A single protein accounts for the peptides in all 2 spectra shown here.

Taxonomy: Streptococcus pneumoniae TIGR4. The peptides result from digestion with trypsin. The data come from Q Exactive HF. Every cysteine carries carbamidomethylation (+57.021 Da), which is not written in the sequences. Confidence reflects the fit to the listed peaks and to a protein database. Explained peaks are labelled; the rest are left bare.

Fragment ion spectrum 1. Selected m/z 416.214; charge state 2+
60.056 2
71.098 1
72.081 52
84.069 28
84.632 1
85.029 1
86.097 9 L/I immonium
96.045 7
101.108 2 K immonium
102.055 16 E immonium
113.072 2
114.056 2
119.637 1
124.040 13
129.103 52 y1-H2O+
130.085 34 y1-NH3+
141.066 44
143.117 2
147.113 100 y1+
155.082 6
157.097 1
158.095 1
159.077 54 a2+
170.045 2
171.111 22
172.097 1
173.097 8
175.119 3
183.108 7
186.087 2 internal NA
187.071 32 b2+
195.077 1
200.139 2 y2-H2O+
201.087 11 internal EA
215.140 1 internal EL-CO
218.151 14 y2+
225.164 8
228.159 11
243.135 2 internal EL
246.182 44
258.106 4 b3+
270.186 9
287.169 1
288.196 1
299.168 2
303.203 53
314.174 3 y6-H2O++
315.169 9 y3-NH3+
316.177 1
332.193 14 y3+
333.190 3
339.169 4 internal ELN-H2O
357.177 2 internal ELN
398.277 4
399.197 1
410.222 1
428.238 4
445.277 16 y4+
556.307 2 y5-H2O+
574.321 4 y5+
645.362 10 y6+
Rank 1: GEAELNAK
Confidence: 99%

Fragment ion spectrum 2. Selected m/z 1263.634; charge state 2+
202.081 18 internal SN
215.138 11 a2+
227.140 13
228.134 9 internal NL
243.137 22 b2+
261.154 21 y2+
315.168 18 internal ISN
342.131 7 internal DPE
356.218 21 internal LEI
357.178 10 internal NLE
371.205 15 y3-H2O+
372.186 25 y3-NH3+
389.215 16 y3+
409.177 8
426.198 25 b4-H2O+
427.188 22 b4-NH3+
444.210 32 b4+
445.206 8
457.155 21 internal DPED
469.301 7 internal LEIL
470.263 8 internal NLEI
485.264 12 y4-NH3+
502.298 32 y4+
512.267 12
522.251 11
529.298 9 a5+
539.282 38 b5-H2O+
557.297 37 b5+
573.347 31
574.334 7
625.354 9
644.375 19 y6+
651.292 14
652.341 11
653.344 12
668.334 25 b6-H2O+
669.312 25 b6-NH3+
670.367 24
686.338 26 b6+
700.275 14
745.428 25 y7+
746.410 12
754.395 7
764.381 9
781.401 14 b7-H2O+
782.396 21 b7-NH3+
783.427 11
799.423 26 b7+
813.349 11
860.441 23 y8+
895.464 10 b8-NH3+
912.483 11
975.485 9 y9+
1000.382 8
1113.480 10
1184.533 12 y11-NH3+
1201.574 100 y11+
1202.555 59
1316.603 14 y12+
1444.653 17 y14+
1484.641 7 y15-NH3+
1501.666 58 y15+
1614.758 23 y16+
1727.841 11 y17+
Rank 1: EISNLEILLGGADPEDDTAALQNK
Confidence: 99%

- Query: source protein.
  Pneumococcal surface protein A (pspA, A0A0H2UMZ8).

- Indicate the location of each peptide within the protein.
  GEAELNAK (254-261), EISNLEILLGGADPEDDTAALQNK (315-338).

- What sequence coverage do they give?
  Covered: 32 of 744 residues = 4%.